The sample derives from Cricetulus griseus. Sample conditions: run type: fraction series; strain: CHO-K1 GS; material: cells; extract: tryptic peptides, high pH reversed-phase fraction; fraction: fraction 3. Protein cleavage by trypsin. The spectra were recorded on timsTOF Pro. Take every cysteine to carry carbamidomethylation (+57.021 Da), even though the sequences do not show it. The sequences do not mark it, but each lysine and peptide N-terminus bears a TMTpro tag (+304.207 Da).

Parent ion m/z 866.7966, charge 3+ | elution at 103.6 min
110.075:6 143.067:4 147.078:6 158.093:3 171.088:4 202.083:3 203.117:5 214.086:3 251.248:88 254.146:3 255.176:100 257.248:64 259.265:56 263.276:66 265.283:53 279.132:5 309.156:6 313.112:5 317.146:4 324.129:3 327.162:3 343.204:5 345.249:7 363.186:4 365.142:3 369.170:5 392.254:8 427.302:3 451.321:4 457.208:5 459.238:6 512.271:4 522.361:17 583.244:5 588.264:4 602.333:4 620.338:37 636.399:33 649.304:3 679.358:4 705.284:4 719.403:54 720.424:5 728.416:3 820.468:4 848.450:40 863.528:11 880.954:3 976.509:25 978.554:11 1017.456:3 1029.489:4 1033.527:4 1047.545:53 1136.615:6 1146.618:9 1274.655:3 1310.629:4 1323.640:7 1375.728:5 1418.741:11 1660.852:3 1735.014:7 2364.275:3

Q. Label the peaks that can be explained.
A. {"719.403": "b4", "1047.545": "b7", "848.450": "b5", "620.338": "b3", "636.399": "y3", "976.509": "b6", "522.361": "y2", "863.528": "y5", "978.554": "y6", "1146.618": "b8", "392.254": "b1", "1136.615": "y8", "457.208": "internal PMVE", "1375.728": "b10", "451.321": "y1", "317.146": "internal QTS", "602.333": "b3-H2O", "1274.655": "b9"}

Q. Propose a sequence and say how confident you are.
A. SPMVEQAVQTSSADNLNAK
Match confidence: 99%
Alternative assignments: none close

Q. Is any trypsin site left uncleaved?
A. None were missed.

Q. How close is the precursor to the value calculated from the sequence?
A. +2.4 ppm, based on a calculated m/z of 866.7945.